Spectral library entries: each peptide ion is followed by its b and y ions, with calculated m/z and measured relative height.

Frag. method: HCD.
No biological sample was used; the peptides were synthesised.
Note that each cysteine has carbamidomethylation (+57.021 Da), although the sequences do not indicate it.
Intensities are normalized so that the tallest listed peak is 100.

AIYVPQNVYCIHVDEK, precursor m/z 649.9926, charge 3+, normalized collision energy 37
147.113/15 <y1>, 185.128/100 <b2>, 276.155/38 <y2>, 348.192/82 <b3>, 391.182/38 <y3>, 490.251/31 <y4>, 532.247/8 <y8^2>, 627.310/77 <y5>
740.394/23 <y6>, 751.359/26 <y12^2>, 900.424/38 <y7>, 901.433/5 <b15^2>, 1063.488/74 <y8>, 1162.556/21 <y9>, 1276.599/46 <y10>, 1404.658/5 <y11>
1501.710/8 <y12>

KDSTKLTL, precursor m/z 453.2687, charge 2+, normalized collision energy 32
132.102/43 <y1>, 233.150/100 <y2>, 244.129/20 <b2>, 331.161/6 <b3>, 387.721/22 <b7^2>, 432.209/35 <b4>, 474.329/18 <y4>, 560.304/41 <b5>
575.376/10 <y5>, 662.408/27 <y6>, 673.388/27 <b6>, 774.436/10 <b7>, 777.435/51 <y7>

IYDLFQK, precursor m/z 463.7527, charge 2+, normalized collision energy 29
147.113/11 <y1>, 275.171/19 <y2>, 277.155/4 <b2>, 392.182/17 <b3>, 422.240/25 <y3>, 535.324/21 <y4>, 650.351/92 <y5>, 813.414/100 <y6>

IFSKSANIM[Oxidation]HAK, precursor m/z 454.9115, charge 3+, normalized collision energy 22
147.113/1 <y1>, 218.150/2 <y2>, 261.160/10 <b2>, 308.168/2 <y5^2>, 355.209/2 <y3>, 444.224/2 <y8^2>, 502.244/4 <y4>, 508.271/4 <y9^2>
551.787/93 <y10^2>, 573.292/2 <b10^2>, 608.811/2 <b11^2>, 615.328/2 <y5>, 625.322/100 <y11^2>, 729.371/1 <y6>, 748.399/2 <b7>, 887.440/4 <y8>

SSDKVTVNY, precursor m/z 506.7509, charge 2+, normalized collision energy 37
175.071/29 <b2>, 182.081/100 <y1>, 290.098/11 <b3>, 296.124/33 <y2>, 309.658/3 <b6^2>, 395.193/2 <y3>, 418.193/33 <b4>, 463.235/1 <y8^2>
496.240/2 <y4>, 517.262/84 <b5>, 618.309/70 <b6>, 717.378/20 <b7>, 723.404/2 <y6>, 831.421/4 <b8>, 838.430/3 <y7>

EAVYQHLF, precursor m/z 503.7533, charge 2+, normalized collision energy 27
166.086/38 <y1>, 201.087/34 <b2>, 279.170/5 <y2>, 300.155/7 <b3>, 354.179/38 <y5^2>, 403.713/15 <y6^2>, 416.229/42 <y3>, 421.214/9 <b7^2>
544.288/33 <y4>, 707.351/100 <y5>, 728.336/3 <b6>, 806.420/30 <y6>, 841.420/12 <b7>, 877.457/5 <y7>

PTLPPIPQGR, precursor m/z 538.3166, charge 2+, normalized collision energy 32
199.108/17 <b2>, 312.192/5 <b3>, 334.198/5 <y6^2>, 382.724/98 <y7^2>, 409.245/1 <b4>, 439.266/1 <y8^2>, 457.252/14 <y4>, 570.336/3 <y5>
667.389/35 <y6>, 764.441/100 <y7>, 877.525/11 <y8>, 978.573/7 <y9>

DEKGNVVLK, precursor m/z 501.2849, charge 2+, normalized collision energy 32
147.113/98 <y1>, 245.077/14 <b2>, 260.197/71 <y2>, 322.156/2 <b6^2>, 359.265/16 <y3>, 371.690/2 <b7^2>, 373.172/4 <b3>, 379.250/53 <y7^2>
430.193/4 <b4>, 443.771/23 <y8^2>, 458.334/6 <y4>, 544.236/14 <b5>, 572.377/6 <y5>, 629.398/100 <y6>, 643.305/51 <b6>, 742.373/26 <b7>
757.493/45 <y7>, 855.457/7 <b8>

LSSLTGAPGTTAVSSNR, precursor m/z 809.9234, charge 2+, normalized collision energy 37
175.119/5 <y1>, 201.123/6 <b2>, 288.155/4 <b3>, 289.162/2 <y2>, 376.194/3 <y3>, 463.226/10 <y4>, 495.254/4 <y10^2>, 562.294/5 <y5>
633.331/5 <y6>, 734.379/6 <y7>, 835.427/3 <y8>, 892.448/8 <y9>, 989.501/100 <y10>, 1060.538/8 <y11>, 1117.560/29 <y12>, 1218.607/21 <y13>
1331.691/2 <y14>, 1418.723/2 <y15>

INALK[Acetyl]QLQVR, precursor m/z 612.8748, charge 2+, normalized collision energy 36
175.119/20 <y1>, 228.134/54 <b2>, 274.187/11 <y2>, 299.171/59 <b3>, 402.246/18 <y3>, 407.251/6 <y6^2>, 412.255/9 <b4>, 463.793/3 <y7^2>
515.330/30 <y4>, 582.361/2 <b5>, 643.389/69 <y5>, 813.494/100 <y6>, 926.578/50 <y7>, 997.615/63 <y8>, 1111.658/17 <y9>

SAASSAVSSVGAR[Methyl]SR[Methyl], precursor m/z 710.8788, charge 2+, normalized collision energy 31
159.076/38 <b2>, 189.135/76 <y1>, 230.114/61 <b3>, 276.167/16 <y2>, 317.146/22 <b4>, 404.178/21 <b5>, 473.775/20 <y9^2>, 475.215/66 <b6>
552.810/29 <y11^2>, 574.342/23 <y5>, 596.326/69 <y12^2>, 631.844/67 <y13^2>, 847.474/100 <y8>, 946.543/28 <y9>

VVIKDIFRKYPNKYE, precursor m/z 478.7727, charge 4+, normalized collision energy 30
148.060/31 <y1>, 199.144/25 <b2>, 311.124/11 <y2>, 325.661/8 <y5^2>, 439.219/4 <y3>, 453.247/19 <y10^3>, 453.943/3 <b11^3>, 491.589/3 <y11^3>
534.288/45 <y12^3>, 555.350/7 <b5>, 571.982/100 <y13^3>, 605.005/51 <y14^3>, 622.825/12 <y9^2>, 650.314/13 <y5>, 679.367/18 <y10^2>, 736.880/82 <y11^2>
800.928/57 <y12^2>, 857.470/7 <y13^2>

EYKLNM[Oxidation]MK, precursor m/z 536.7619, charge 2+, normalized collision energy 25
147.113/19 <y1>, 278.153/12 <y2>, 293.113/10 <b2>, 390.709/67 <y6^2>, 421.208/6 <b3>, 425.189/8 <y3>, 472.241/100 <y7^2>, 534.292/9 <b4>
539.232/46 <y4>, 652.316/74 <y5>, 780.411/50 <y6>, 795.371/2 <b6>, 926.411/7 <b7>

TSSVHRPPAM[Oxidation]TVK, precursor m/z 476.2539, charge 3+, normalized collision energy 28
147.113/8 <y1>, 189.087/20 <b2>, 276.119/3 <b3>, 334.677/3 <b6^2>, 380.207/3 <y7^2>, 458.258/12 <y8^2>, 512.246/2 <b5>, 526.787/48 <y9^2>
540.766/3 <b10^2>, 565.301/2 <y5>, 576.321/23 <y10^2>, 591.290/8 <b11^2>, 619.837/100 <y11^2>, 640.824/7 <b12^2>, 663.353/35 <y12^2>, 668.347/3 <b6>
759.407/7 <y7>